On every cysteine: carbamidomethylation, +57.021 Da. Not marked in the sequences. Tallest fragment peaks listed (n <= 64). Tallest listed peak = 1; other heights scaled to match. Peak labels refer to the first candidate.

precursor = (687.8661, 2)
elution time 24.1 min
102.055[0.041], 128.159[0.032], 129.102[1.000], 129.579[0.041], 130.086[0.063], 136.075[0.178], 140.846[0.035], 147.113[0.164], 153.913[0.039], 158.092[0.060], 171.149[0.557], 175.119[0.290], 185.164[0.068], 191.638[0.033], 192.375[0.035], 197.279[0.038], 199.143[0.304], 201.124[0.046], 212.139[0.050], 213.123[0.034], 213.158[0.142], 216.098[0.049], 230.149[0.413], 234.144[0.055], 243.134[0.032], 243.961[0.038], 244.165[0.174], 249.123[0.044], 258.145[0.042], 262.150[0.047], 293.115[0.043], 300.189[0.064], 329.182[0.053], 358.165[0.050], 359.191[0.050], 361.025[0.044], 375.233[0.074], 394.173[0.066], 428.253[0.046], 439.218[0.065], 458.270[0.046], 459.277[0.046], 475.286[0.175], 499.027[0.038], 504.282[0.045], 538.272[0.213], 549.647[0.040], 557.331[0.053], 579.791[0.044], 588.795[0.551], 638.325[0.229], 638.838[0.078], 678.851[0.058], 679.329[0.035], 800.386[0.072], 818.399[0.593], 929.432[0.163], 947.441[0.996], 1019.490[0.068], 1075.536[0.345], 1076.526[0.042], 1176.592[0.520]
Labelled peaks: 175.119: y1; 262.150: y2; 375.233: y3; 504.282: y4; 818.399: y7; 947.441: y8; 1075.536: y9; 538.272: y9^2+; 1176.592: y10; 588.795: y10^2+; 638.325: y11^2+; 199.143: b2; 300.189: b3; 557.331: b5; 158.092: y1-17; 800.386: y7-18; 929.432: y8-18; 579.791: y10-18^2+; 171.149: a2; 678.851: precursor-18^2+; 201.124: internal VT; 212.139: internal TK-18; 230.149: internal TK; 243.134: internal EL; 258.145: internal KE; 359.191: internal TKE; 102.055: immonium E
Sequence: VVTKEEGQELSR
Estimated probability: 0.99
Could also be: none found
Formula: C57H99N17O22; Matched intensity: 65%; Bond coverage: 9 of 11; Protein's organism: Mytilus edulis; Neutral mass: 1373.718 Da; Stretches of unproven order: E6-Q8

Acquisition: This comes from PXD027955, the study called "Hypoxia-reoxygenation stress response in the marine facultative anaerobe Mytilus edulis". Sampled organism(s): Mytilus edulis. Experimental condition: material: digestive gland mitochondria; extract: phosphoprotein enrichment; treatment: hypoxia-reoxygenation (10 min anoxia, 15 min reoxygenation). The proteins underwent trypsin digestion. Tandem mass spectra were obtained on Q Exactive.